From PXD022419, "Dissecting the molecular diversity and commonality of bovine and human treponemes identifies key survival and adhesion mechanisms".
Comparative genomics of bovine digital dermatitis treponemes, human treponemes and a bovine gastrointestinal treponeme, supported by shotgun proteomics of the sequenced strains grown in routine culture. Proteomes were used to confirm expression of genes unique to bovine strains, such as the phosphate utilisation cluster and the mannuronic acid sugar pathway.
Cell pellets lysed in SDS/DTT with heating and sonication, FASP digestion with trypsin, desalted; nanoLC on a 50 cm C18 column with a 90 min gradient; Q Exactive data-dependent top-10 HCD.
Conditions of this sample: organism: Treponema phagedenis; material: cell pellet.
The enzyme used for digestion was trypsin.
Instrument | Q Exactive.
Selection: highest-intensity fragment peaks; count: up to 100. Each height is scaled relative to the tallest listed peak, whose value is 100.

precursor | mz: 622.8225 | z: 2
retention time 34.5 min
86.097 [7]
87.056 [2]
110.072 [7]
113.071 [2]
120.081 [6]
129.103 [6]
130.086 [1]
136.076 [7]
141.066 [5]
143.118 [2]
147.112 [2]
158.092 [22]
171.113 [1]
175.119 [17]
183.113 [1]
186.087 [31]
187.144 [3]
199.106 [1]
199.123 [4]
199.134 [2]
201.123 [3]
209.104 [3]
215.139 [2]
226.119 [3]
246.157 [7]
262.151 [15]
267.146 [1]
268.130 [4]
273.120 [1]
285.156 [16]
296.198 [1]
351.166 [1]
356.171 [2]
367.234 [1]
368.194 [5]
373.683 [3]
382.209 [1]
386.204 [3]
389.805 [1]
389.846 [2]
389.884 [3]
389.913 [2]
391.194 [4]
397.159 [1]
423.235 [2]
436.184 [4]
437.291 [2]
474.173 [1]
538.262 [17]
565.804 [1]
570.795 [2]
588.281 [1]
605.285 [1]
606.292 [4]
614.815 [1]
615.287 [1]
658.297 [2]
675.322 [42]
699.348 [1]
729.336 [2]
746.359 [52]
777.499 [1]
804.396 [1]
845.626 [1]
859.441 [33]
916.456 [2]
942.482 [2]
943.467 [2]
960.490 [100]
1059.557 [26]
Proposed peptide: NAVTLAHFESR
Certainty: 0.99
Mods: none
Elemental formula: C54H85N17O17
Intensity explained: 85%
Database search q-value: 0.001
Precursor neutral mass: 1243.630 Da
Cleavage: one end was not made by the enzyme
Stretches of unproven order: none
Fragment ions:
175.12,y1
262.15,y2
391.19,y3
538.26,y4
675.32,y5
746.36,y6
373.68,y6++
859.44,y7
960.49,y8
1059.56,y9
565.80,y10++
186.09,b2
285.16,b3
386.20,b4
658.30,y5-NH3
729.34,y6-NH3
942.48,y8-H2O
943.47,y8-NH3
267.15,b3-H2O
268.13,b3-NH3
368.19,b4-H2O
87.06,a1
158.09,a2
143.12,internal-AV-CO
171.11,internal-AV
183.11,internal-VT-H2O
187.14,internal-TL-CO
201.12,internal-VT
209.10,internal-AH
215.14,internal-TL
356.17,internal-AHF
423.24,internal-TLAH
86.10,L/I immonium
110.07,H immonium
120.08,F immonium